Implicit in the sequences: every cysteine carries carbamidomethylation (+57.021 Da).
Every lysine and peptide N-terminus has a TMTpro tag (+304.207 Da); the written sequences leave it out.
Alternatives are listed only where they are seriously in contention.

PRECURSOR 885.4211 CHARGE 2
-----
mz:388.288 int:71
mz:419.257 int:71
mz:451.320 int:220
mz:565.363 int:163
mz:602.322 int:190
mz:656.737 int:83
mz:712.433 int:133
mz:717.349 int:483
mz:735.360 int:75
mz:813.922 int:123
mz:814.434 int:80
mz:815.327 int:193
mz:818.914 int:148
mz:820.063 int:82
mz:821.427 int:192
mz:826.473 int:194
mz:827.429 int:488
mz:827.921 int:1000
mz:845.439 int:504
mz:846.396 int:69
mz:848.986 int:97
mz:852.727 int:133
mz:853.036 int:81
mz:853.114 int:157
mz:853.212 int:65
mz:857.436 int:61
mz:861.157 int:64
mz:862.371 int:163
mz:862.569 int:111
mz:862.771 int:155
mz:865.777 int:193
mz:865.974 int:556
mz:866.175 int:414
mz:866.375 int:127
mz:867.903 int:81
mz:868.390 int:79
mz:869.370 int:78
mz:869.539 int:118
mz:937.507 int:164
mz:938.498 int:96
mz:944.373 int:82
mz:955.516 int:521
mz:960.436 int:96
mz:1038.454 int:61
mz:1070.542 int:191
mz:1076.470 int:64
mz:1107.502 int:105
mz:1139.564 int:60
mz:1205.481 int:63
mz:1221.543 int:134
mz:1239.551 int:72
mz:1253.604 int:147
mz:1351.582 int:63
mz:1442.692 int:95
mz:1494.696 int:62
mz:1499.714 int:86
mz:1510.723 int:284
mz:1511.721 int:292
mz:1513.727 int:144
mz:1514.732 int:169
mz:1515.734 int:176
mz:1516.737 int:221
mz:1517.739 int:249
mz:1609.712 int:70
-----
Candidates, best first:
* NGGS[Phospho]DENFNK: 0.99
Modifications: phosphorylation on S4; Chemical formula: C59[13C]14H115N16[15N]4O28P; Theoretical neutral mass: 1768.8278 Da; Matched intensity: 31%; Backbone bonds with an ion: 7 of 9; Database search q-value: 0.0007; Neutral mass: 1768.828 Da; Order taken from the database: G2-S4
Explained peaks: 419.26 b1, 451.32 y1, 565.36 y2, 602.32 b4-H3PO4, 712.43 y3, 717.35 b5-H3PO4, 815.33 b5, 826.47 y4, 846.40 b6-H3PO4, 937.51 y5-H2O, 938.50 y5-NH3, 944.37 b6, 955.52 y5, 960.44 b7-H3PO4, 1070.54 y6, 1107.50 b8-H3PO4, 1139.56 y7-H3PO4, 1205.48 b8, 1221.54 b9-H3PO4, 1253.60 y9-H3PO4, 1351.58 y9

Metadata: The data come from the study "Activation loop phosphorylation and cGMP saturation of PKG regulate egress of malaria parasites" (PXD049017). Sample species: Plasmodium falciparum 3D7. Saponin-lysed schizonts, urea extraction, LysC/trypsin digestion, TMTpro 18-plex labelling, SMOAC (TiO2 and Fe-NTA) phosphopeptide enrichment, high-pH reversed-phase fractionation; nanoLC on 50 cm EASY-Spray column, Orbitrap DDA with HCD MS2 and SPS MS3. Sample conditions: strain: 3D7; material: schizonts; treatment: compound 2 for 2 h then washout for 15 min; extract: phosphopeptides (SMOAC TiO2 and Fe-NTA), high pH reversed-phase fraction; tmt mix: PKG-GFP control, pkg T695A and pkg T695E lines (rapamycin treated), 3 biological x 2 technical replicates; fraction: 4. The peptides come from proteins digested with trypsin. Spectra were acquired by CID fragmentation; the instrument was Orbitrap Eclipse.